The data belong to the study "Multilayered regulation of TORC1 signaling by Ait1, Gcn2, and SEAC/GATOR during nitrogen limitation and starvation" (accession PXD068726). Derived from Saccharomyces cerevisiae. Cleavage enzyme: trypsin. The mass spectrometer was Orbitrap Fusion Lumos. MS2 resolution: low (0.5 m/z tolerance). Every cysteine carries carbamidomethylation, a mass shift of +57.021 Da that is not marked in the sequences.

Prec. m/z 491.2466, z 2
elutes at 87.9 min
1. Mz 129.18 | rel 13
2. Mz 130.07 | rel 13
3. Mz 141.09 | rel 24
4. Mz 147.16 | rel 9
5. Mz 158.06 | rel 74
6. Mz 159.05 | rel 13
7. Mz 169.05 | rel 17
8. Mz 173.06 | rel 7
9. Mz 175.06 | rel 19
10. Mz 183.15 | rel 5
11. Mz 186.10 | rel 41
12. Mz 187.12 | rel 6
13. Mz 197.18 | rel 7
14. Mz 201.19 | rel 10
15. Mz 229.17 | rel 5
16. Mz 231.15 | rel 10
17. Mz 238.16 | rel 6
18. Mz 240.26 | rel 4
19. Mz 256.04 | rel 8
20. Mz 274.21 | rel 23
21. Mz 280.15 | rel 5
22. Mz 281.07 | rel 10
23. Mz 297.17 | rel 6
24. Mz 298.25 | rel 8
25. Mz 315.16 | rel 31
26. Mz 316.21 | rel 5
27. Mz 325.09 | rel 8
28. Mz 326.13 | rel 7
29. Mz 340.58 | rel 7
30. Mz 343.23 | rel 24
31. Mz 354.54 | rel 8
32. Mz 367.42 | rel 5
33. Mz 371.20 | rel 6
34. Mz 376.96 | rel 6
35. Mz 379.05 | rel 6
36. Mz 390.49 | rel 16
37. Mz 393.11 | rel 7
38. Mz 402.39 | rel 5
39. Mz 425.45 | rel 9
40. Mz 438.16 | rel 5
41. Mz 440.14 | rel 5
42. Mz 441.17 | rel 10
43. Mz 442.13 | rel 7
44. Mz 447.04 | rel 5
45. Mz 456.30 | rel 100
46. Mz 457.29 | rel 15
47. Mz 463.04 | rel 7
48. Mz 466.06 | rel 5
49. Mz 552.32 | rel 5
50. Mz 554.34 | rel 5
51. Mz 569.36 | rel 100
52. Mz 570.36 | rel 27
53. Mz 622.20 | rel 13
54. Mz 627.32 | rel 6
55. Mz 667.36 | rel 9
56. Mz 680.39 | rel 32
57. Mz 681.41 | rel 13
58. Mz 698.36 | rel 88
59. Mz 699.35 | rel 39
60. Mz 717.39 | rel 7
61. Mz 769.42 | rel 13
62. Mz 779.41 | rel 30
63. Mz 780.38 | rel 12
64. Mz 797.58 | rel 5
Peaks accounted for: {"175.06": "y1 +R", "274.21": "y2 +V", "441.17": "y3 +S(ph)", "554.34": "y4 +I", "667.36": "y5 +I", "186.10": "b2 +NA", "315.16": "b3 +E", "343.23": "y3-H3PO4", "456.30": "y4-H3PO4", "569.36": "y5-H3PO4", "698.36": "y6-H3PO4", "769.42": "y7-H3PO4", "169.05": "b2-NH3", "297.17": "b3-H2O", "298.25": "b3-NH3", "158.06": "a2", "457.29": "y4-H3PO4 isotope", "570.36": "y5-H3PO4 isotope", "699.35": "y6-H3PO4 isotope"}
Best candidate: NAEIIS(ph)VR
Estimated confidence: 99%
Also possible: nothing close
Modifications: phosphorylation on S6; Elemental formula: C38H69N12O16P; Calculated mass: 980.4692 Da; Mass error: +9.6 ppm; Cleavages seen: 6 of 7; From protein: Glycerophosphoinositol transporter 1 (GIT1, P25346); Species: Saccharomyces cerevisiae; Neutral mass: 980.479 Da; Order not shown by the fragments: N1-A2